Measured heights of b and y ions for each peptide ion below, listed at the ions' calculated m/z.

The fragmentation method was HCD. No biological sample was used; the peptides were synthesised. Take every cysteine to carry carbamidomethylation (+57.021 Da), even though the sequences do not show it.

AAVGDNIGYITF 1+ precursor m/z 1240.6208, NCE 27
242.150	50	b3
267.134	80	y2
299.171	70	b4
380.218	20	y3
414.198	120	b5
528.241	400	b6
543.281	20	y4
600.303	30	y5
641.325	999	b7
698.347	280	b8
713.387	90	y6
827.430	30	y7
861.410	629	b9
974.494	350	b10
999.478	20	y9
1075.542	110	b11
1098.547	40	y10

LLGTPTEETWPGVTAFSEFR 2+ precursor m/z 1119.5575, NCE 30
175.119	20	y1
227.175	90	b2
284.197	50	b3
322.187	40	y2
385.245	50	b4
538.262	50	y4
685.330	40	y5
756.367	50	y6
857.415	130	y7
927.439	90	y16++
942.478	20	b9
1013.505	60	y9
1110.558	999	y10
1128.557	20	b10
1296.637	160	y11
1397.685	110	y12
1526.727	60	y13
1655.770	20	y14
1853.870	60	y16

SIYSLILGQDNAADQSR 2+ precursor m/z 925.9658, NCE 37
175.119	220	y1
201.123	699	b2
262.151	130	y2
364.187	340	b3
390.210	999	y3
451.219	200	b4
505.237	140	y4
564.303	70	b5
576.274	120	y5
647.311	90	y6
677.387	20	b6
761.354	460	y7
876.381	130	y8
1004.439	90	y9
1061.461	709	y10
1174.545	490	y11
1287.629	200	y12
1400.713	40	y13
1487.745	40	y14

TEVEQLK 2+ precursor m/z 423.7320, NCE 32
147.113	270	y1
231.098	430	b2
260.197	220	y2
388.255	120	y3
517.298	290	y4
616.366	999	y5
745.409	210	y6

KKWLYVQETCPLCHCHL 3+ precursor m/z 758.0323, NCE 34
129.102	999	b2++
132.102	50	y1
257.197	220	b2
269.161	260	y2
283.629	20	y4++
363.644	50	y5++
420.186	30	y6++
429.191	270	y3
443.277	110	b3
468.713	260	y7++
473.779	50	b7++
548.728	90	y8++
556.361	130	b4
566.250	230	y4
719.424	150	b5
726.281	390	y5
777.337	110	y12++
818.492	160	b6
839.365	150	y6
858.868	50	y13++
936.418	749	y7
946.551	60	b7
1075.594	40	b8
1096.448	140	y8
1176.641	40	b9
1197.496	90	y9

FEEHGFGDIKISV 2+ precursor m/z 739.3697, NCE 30
118.086	30	y1
205.118	250	y2
277.118	190	b2
318.202	130	y3
446.297	160	y4
460.183	60	b8++
536.793	130	y10++
543.220	230	b4
559.381	130	y5
580.772	240	b10++
600.241	120	b5
601.314	120	y11++
637.314	809	b11++
680.830	290	b12++
747.310	190	b6
804.331	60	b7
919.358	699	b8
935.520	170	y9
1032.442	999	b9
1072.579	70	y10
1160.537	360	b10
1273.621	50	b11

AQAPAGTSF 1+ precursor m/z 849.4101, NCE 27
200.103	60	b2
253.118	20	y2
271.140	70	b3
368.193	30	b4
411.187	20	y4
439.230	50	b5
482.225	10	y5
496.251	50	b6
579.277	999	y6
597.299	100	b7
650.314	320	y7
684.331	40	b8

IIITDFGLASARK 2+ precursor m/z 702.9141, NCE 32
147.113	70	y1
227.175	999	b2
303.214	40	y2
340.259	90	b3
374.251	30	y3
425.251	90	y8++
441.307	30	b4
461.283	110	y4
482.764	50	y9++
532.320	599	y5
533.288	180	y10++
556.334	70	b5
589.830	310	y11++
645.404	110	y6
646.372	80	y12++
702.426	909	y7
760.424	20	b7
849.494	470	y8
964.521	410	y9
1065.569	869	y10
1178.653	849	y11
1291.737	40	y12